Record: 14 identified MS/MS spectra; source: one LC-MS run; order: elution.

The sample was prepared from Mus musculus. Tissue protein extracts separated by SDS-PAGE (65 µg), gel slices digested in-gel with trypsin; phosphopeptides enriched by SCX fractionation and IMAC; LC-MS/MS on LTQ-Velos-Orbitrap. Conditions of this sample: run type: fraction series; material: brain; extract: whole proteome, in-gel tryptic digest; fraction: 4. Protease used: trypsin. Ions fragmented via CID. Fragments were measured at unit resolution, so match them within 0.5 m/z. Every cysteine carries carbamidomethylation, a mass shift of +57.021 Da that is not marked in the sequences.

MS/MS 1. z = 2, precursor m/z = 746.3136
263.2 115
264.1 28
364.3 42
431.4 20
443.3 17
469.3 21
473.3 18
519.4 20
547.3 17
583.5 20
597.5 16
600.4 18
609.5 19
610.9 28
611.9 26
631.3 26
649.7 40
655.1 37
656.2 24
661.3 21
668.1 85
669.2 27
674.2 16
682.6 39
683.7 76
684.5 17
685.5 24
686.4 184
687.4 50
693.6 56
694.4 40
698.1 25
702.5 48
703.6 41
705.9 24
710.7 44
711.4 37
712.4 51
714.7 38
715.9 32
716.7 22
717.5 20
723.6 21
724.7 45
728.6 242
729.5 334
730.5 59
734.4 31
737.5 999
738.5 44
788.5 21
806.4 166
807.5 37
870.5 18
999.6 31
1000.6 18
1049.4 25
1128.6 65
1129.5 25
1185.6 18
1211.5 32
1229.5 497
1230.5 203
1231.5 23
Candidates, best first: {"KGQEGGEPSEETPM(+15.99)": "90%"}
Protein match: P2Y purinoceptor 12 (P2ry12, Q9CPV9)
Ion assignments: y2 = 263.2, y3 = 364.3, b4 = 443.3, b7 = 686.4, b7 isotope = 687.4, prec-H2O++ = 737.5, y7 = 806.4, y7 isotope = 807.5, b9 = 870.5, b10 = 999.6, b10 isotope = 1000.6, y10 = 1049.4, b11 = 1128.6, b11 isotope = 1129.5, b12 = 1229.5, b12 isotope = 1230.5

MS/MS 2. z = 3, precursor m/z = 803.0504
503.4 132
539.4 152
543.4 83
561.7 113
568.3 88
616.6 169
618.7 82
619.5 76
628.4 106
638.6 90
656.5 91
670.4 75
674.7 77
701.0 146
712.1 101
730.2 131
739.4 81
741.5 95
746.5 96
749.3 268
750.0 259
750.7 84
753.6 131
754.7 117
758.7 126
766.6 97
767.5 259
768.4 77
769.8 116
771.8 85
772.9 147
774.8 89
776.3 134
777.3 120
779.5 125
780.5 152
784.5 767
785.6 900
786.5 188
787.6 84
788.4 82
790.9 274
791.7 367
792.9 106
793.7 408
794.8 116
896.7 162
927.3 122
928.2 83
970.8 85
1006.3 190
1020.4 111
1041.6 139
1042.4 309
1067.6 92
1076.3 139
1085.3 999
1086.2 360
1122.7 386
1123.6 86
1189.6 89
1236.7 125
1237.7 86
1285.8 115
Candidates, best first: {"THSAASGTQGSSVNPEPLHSSLDK": "90%"}
Protein match: Hamartin (Tsc1, Q9EP53)
Ion assignments: y13++ = 712.1, y8 = 896.7, y18++ = 927.3, y19++ = 970.8, y20++ = 1006.3, y21++ = 1041.6, y22++ = 1085.3, y10 = 1122.7, y10 isotope = 1123.6, y11 = 1236.7, y11 isotope = 1237.7

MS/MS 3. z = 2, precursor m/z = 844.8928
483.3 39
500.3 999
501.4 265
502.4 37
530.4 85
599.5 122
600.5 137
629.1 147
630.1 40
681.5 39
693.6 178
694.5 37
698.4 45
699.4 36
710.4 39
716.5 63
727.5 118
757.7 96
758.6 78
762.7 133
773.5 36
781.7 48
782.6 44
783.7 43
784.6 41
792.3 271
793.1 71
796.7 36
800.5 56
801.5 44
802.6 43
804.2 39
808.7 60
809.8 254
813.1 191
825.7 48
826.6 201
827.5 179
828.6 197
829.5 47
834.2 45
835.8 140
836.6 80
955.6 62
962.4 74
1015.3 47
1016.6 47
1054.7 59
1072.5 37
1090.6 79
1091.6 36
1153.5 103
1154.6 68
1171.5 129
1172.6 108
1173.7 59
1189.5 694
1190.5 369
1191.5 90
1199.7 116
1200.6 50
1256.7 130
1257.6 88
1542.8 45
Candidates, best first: {"SSEEGPM(+15.99)LDQVPQQK": "99%"}
Ion assignments: y4-NH3 = 483.3, y4 = 500.3, y4 isotope = 501.4, y5 = 599.5, y10++ = 600.5, y11++ = 629.1, y12++ = 693.6, y6-NH3 = 710.4, y6 = 727.5, prec-H2O++ = 835.8, y8 = 955.6, b9 = 962.4, b10-H2O = 1072.5, b10 = 1090.6, b10 isotope = 1091.6, b11-H2O = 1171.5, b11 = 1189.5, b11 isotope = 1190.5, y10 = 1199.7, y10 isotope = 1200.6, y11 = 1256.7, y11 isotope = 1257.6, b14 = 1542.8

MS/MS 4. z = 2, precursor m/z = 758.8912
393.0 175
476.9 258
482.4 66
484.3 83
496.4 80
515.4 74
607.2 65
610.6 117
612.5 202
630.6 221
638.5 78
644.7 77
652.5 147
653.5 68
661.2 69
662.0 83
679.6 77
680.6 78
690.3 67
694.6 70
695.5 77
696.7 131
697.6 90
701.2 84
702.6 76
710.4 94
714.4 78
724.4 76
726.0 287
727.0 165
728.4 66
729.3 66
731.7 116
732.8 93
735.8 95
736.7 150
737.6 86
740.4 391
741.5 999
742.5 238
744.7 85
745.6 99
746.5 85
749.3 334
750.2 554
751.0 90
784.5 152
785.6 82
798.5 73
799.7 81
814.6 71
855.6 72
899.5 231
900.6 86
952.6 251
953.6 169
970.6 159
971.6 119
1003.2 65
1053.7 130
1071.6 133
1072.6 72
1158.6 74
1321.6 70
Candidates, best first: {"GTVTSTATCIQLHK": "99%"}
Protein match: Disco-interacting protein 2 homolog A (Dip2a, Q8BWT5)
Ion assignments: y11++ = 630.6, y5 = 638.5, b8-H2O = 701.2, prec-H2O++ = 750.2, y6 = 798.5, y7 = 899.5, y7 isotope = 900.6, y8-H2O = 952.6, y8-H2O isotope = 953.6, y8 = 970.6, y8 isotope = 971.6, y9-H2O = 1053.7, y9 = 1071.6, y9 isotope = 1072.6, y10 = 1158.6

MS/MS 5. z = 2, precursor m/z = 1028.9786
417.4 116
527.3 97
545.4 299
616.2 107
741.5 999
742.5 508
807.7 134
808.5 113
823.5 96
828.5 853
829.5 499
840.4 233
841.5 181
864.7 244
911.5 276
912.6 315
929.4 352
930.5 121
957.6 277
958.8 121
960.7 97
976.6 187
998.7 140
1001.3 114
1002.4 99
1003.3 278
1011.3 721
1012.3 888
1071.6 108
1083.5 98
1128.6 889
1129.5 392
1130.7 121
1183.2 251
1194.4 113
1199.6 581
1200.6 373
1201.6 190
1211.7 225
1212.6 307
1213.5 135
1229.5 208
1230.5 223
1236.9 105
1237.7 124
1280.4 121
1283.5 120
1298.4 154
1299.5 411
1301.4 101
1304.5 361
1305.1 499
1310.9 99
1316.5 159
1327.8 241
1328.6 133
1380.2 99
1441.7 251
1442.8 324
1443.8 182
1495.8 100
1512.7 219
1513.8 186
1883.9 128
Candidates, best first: {"EAENTANQAGNESPVQELR": "99%"}
Protein match: WD repeat-containing protein 44 (Wdr44, Q6NVE8)
Ion assignments: y3 = 417.4, b5-H2O = 527.3, y4 or b5 = 545.4, b6 = 616.2, y6 = 741.5, y6 isotope = 742.5, y15++ = 807.7, y7 = 828.5, y7 isotope = 829.5, b8-H2O = 840.4, y16++ = 864.7, b9-H2O = 911.5, b9 or y17++ = 929.4, y8 = 957.6, y8 isotope = 958.8, y9 = 1071.6, b11-NH3 = 1083.5, y10 = 1128.6, y10 isotope = 1129.5, y11 = 1199.6, y11 isotope = 1200.6, b12 = 1229.5, b13 = 1316.5, y12 = 1327.8, y12 isotope = 1328.6, y13 = 1441.7, y14-NH3 = 1495.8, b15 or y14 = 1512.7

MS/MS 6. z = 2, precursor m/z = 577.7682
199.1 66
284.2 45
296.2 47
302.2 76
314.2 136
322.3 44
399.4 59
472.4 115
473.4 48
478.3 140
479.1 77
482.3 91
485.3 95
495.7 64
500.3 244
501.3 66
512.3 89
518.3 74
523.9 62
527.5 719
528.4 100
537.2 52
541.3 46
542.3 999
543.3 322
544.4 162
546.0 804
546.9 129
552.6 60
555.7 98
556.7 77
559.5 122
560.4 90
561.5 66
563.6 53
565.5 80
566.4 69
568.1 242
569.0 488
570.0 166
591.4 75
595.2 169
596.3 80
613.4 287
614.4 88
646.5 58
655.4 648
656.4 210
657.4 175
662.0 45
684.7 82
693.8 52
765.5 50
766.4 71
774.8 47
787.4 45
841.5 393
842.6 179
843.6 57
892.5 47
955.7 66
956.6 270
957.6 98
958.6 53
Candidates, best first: {"TPDWLGYM(+15.99)R": "99%"}
Ion assignments: b2 = 199.1, b3-H2O = 296.2, b3 = 314.2, y2 = 322.3, b4-H2O = 482.3, y3 = 485.3, b4 = 500.3, b4 isotope = 501.3, y8++ = 527.5, y4 = 542.3, y4 isotope = 543.3, prec-H2O++ = 569.0, b5 = 613.4, b5 isotope = 614.4, y5 = 655.4, y5 isotope = 656.4, y6 = 841.5, y6 isotope = 842.6, y7 = 956.6, y7 isotope = 957.6

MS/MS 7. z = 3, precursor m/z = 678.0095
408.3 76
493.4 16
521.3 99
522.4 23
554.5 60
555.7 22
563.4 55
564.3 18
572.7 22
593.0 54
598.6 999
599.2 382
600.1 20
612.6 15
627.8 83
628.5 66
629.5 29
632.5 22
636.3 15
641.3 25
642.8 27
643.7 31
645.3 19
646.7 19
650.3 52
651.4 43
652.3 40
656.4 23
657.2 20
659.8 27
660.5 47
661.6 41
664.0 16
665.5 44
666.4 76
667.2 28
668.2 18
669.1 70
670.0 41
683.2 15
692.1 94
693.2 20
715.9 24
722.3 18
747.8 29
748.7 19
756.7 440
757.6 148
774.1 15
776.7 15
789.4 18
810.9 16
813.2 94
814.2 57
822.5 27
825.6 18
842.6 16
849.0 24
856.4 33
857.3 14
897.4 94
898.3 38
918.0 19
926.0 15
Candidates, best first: {"(-17.03)-QQPALEQFPEAAAHSTPVK": "90%"}
Ion assignments: b4 = 408.3, b5 = 521.3, b5 isotope = 522.4, y11++ = 554.5, y17+++ = 598.6, y12++ = 627.8, y13++ = 692.1, y14++ = 756.7, y15++ = 813.2, y17++ or a8 = 897.4

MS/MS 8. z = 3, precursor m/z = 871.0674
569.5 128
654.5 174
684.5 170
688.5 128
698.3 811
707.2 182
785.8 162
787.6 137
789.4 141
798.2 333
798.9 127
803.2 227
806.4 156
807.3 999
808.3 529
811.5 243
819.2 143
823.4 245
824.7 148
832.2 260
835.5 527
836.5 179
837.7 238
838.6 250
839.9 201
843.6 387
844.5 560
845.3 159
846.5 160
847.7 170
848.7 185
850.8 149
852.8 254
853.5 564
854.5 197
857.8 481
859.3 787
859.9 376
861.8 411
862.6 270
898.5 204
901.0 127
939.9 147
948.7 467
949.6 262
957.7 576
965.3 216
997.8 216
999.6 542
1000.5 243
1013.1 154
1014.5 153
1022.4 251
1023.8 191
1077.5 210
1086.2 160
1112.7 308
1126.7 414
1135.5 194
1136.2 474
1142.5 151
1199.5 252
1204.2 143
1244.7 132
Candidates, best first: {"GDRPDAASQTPQTSSDWLEQVHSV": "90%"}
Protein match: Ankyrin repeat and IBR domain-containing protein 1 (Ankib1, Q6ZPS6)
Ion assignments: y5 = 569.5, y6 = 698.3, b14++ = 707.2, y14++ = 807.3, y7 = 811.5, y15++ = 857.8, b9 = 898.5, b17++ = 901.0, b18++ = 957.7, y17++ = 965.3, b10 = 999.6, b20++ = 1086.2, y9 = 1112.7, b21++ = 1135.5, y21++ = 1142.5, y10 = 1199.5, b22++ = 1204.2

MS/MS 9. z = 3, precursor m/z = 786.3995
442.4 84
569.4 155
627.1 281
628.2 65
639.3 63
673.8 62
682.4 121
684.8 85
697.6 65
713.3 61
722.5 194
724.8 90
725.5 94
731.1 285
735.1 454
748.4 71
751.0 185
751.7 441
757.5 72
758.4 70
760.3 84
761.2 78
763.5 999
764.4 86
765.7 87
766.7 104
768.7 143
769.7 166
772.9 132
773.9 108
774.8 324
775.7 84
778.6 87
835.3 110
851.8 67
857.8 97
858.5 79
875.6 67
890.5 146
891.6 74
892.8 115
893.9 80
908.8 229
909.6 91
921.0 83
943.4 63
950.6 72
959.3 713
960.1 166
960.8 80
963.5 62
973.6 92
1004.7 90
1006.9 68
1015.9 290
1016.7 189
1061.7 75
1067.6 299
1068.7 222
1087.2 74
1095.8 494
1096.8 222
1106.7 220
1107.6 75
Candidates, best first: {"APCLTTMDTNGKPLYILTYGK": "90%"}
Protein match: Disco interacting protein 2 homolog C (Dip2c, E9PWR4)
Ion assignments: b4 = 442.4, y11++ = 627.1, b14++ = 751.0, y15++ or y7 = 857.8, b8 = 890.5, b8 isotope = 891.6, a9 = 963.5, y9 = 1067.6, y9 isotope = 1068.7

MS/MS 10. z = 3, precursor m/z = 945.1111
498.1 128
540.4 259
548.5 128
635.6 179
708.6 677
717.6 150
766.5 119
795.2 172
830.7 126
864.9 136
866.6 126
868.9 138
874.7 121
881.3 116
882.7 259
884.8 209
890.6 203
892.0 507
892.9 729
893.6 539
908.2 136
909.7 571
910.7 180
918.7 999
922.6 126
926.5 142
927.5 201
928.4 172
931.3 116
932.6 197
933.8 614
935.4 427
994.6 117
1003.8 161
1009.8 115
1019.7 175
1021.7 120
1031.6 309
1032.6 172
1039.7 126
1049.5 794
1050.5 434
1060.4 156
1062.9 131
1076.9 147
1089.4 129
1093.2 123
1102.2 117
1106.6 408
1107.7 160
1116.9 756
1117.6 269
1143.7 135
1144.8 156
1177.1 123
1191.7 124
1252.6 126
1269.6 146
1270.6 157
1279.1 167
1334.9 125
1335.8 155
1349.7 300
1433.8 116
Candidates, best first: {"LAEGSAYEEVPTSVMYSENDISNSIK": "90%"}
Protein match: 1-phosphatidylinositol 4,5-bisphosphate phosphodiesterase gamma-1 (Plcg1, Q62077)
Ion assignments: y5 = 548.5, y11++ = 635.6, b14-H2O++ = 708.6, b14++ = 717.6, y8 = 890.6, y16++ = 892.9, b17++ = 908.2, b9-H2O = 932.6, y9 = 1019.7, b10-H2O = 1031.6, b10-H2O isotope = 1032.6, b10 = 1049.5, b10 isotope = 1050.5, y10 = 1106.6, y10 isotope = 1107.7, b21++ = 1143.7, y11 = 1269.6, b14 = 1433.8

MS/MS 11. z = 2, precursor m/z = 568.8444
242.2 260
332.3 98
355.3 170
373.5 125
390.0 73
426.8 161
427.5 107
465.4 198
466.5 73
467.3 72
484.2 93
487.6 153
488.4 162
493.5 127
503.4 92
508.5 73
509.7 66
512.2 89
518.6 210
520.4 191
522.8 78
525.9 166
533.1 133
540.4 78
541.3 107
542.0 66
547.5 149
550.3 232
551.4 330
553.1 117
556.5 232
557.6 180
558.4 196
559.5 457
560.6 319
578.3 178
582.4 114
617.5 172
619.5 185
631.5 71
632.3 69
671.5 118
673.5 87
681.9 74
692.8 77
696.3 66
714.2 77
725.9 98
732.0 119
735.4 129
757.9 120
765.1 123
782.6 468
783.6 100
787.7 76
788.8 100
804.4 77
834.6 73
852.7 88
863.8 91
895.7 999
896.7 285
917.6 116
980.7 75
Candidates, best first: {"LQLYVFVVR": "99%"}
Protein match: Calcium-dependent secretion activator 2 (Cadps2, Q8BYR5)
Ion assignments: b2 = 242.2, b3 = 355.3, y3 = 373.5, y4-NH3 = 503.4, y4 = 520.4, prec-H2O++ = 559.5, b5 = 617.5, y5 = 619.5, y6 = 782.6, y6 isotope = 783.6, y7 = 895.7, y7 isotope = 896.7

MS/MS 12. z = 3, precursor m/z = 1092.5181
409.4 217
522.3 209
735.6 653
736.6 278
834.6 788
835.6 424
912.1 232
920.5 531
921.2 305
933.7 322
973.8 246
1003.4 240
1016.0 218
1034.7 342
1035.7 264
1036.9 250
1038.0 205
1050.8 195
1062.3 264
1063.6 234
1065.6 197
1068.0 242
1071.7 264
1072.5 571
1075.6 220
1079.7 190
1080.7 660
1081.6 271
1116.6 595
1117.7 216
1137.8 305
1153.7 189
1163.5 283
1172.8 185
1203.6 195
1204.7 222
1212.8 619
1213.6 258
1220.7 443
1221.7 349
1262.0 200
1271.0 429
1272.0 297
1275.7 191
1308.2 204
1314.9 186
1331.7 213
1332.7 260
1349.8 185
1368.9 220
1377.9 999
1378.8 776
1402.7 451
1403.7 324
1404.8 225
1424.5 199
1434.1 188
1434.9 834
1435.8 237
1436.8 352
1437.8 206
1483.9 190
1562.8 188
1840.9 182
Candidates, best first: {"LAMLSQCQALSQACNYSEGETVVNVLDFK": "99%"}
Protein match: Disco-interacting protein 2 homolog B (Dip2b, Q3UH60)
Ion assignments: y3 = 409.4, y4 = 522.3, y6 = 735.6, y6 isotope = 736.6, y7 = 834.6, y7 isotope = 835.6, b16++ = 920.5, y8 = 933.7, b9 = 1003.4, y9 = 1034.7, y9 isotope = 1035.7, y19-H2O++ = 1071.7, y19++ = 1080.7, b10 = 1116.6, b10 isotope = 1117.7, y21++ = 1172.8, b11 = 1203.6, b22-H2O++ = 1212.8, y11 = 1220.7, b23++ = 1271.0, b12 = 1331.7, y12-NH3 = 1332.7, y12 = 1349.8, b25-H2O++ = 1368.9, b25++ = 1377.9, b13 = 1402.7, b13 isotope = 1403.7, y25++ = 1424.5, b26++ = 1434.1, y13 = 1436.8, y13 isotope = 1437.8, b14 = 1562.8

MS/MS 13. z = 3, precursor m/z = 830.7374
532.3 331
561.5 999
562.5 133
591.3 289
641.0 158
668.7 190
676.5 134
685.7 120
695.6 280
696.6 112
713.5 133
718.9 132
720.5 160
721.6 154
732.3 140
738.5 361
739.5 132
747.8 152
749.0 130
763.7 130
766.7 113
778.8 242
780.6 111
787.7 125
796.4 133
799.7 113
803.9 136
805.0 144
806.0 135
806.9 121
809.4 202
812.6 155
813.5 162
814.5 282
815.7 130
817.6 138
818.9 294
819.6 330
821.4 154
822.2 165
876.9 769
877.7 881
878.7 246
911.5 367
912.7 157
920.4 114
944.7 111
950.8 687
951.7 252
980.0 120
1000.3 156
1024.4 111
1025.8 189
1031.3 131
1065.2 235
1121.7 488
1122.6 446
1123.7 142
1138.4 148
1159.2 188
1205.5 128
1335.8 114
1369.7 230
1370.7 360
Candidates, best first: {"NTFEVFPMTSSGAPISEYPFIR": "90%"}
Protein match: Disco interacting protein 2 homolog C (Dip2c, E9PWR4)
Ion assignments: y4 = 532.3, y9++ = 561.5, b5 = 591.3, b12-H2O++ = 641.0, b13-H2O++ = 676.5, y5 = 695.6, y5 isotope = 696.6, b6 = 738.5, b6 isotope = 739.5, y15-H2O++ = 819.6, y16++ = 876.9, y7 = 911.5, y7 isotope = 912.7, y17++ = 950.8, b18++ = 980.0, y18++ = 1000.3, y9 = 1121.7, y20++ = 1138.4, b13 = 1369.7

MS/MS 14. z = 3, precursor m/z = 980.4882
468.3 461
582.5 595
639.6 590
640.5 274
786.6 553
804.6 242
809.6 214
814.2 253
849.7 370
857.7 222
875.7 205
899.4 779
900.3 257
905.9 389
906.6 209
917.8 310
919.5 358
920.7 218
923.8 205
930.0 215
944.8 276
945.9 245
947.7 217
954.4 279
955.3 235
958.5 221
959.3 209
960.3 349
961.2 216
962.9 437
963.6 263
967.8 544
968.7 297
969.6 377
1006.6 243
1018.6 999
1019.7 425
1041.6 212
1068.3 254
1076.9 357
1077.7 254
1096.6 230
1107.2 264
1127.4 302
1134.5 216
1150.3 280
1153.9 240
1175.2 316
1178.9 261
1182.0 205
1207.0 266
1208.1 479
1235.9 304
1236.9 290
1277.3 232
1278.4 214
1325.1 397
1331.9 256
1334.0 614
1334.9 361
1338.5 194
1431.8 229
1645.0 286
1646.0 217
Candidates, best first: {"LM(+15.99)TVVAGPDPVNTTFLNFMAVQDDTVK": "85%"}
Protein match: 1-phosphatidylinositol 4,5-bisphosphate phosphodiesterase beta-3 (Plcb3, P51432)
Ion assignments: y7 = 804.6, b18-H2O++ = 958.5, b18++ = 967.8, y9 = 1006.6, b11 = 1096.6